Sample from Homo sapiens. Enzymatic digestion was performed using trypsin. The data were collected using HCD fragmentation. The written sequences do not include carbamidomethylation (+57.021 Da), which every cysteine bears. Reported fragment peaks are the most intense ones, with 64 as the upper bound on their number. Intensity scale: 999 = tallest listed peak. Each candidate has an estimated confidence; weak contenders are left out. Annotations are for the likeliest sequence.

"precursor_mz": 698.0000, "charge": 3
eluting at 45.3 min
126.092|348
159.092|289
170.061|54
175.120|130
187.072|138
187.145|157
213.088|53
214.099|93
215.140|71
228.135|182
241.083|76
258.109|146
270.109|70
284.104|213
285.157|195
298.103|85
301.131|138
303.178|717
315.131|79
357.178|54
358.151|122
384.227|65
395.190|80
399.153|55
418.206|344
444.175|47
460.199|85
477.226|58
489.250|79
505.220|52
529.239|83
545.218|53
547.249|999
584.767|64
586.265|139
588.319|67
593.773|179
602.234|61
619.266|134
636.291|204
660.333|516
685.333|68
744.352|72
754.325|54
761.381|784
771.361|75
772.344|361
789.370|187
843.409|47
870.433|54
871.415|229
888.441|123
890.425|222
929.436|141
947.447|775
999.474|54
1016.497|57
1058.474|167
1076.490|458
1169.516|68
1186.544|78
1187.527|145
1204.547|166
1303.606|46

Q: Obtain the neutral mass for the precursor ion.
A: The expression (m/z − 1.00728) × 3 evaluates to 2090.978 Da.

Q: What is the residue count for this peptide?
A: 19 residues in total.

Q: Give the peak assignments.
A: Imm-K(ac)-NH3 at 126.092; Imm-W at 159.092; y(1) at 175.120; internal EG at 187.072; internal TI-CO at 187.145; internal TI at 215.140; internal GK(+42.01) at 228.135; internal QE at 258.109; b(2)-NH3 at 284.104; internal GGK(+42.01) at 285.157; b(2) at 301.131; y(3) at 303.178; internal QEG at 315.131; internal VQE at 357.178; b(3) at 358.151; internal GGK(+42.01)V at 384.227; b(7)++ at 395.190; y(4) at 418.206; internal QEGE at 444.175; a(4) at 477.226; b(4) at 505.220; y(5)-H2O at 529.239; b(5)-NH3 at 545.218; y(5) at 547.249; y(11)-H2O++ at 593.773; b(6)-NH3 at 602.234; b(6) at 619.266; y(6) at 660.333; y(7)-NH3 at 744.352; y(7) at 761.381; b(7)-H2O at 771.361; b(7)-NH3 at 772.344; b(7) at 789.370; b(8)-H2O at 870.433; b(8)-NH3 at 871.415; b(8) at 888.441; y(8) at 890.425; y(9)-H2O at 929.436; y(9) at 947.447; b(9)-NH3 at 999.474; b(9) at 1016.497; y(10)-H2O at 1058.474; y(10) at 1076.490; y(11)-H2O at 1186.544; y(11)-NH3 at 1187.527; y(11) at 1204.547; y(12) at 1303.606

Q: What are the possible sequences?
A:
* WNGFGGK(+42.01)VQEGETIEDGAR, probability 99%

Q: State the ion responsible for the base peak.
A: m/z 547.249 is assigned as y(5), that is, the last 5 residues (EDGAR), charge 1+.

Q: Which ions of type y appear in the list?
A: y1, y3, y4, y5, y6, y7, y8, y9, y10, y11 and y12.